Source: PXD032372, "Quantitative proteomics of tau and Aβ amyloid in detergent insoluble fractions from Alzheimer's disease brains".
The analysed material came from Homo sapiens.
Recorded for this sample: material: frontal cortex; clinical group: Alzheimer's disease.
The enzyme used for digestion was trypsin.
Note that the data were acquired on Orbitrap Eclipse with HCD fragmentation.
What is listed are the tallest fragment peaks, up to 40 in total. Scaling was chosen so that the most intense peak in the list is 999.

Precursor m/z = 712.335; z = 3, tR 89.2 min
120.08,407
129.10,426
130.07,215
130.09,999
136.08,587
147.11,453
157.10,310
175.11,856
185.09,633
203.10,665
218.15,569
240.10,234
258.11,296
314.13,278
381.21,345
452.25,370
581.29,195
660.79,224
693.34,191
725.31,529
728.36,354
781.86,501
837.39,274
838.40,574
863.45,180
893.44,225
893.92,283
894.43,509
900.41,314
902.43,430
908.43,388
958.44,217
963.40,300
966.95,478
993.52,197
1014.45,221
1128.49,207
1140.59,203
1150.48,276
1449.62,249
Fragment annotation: no ion series assigned
Assignment: no reliable match
Precursor neutral mass: 2133.983 Da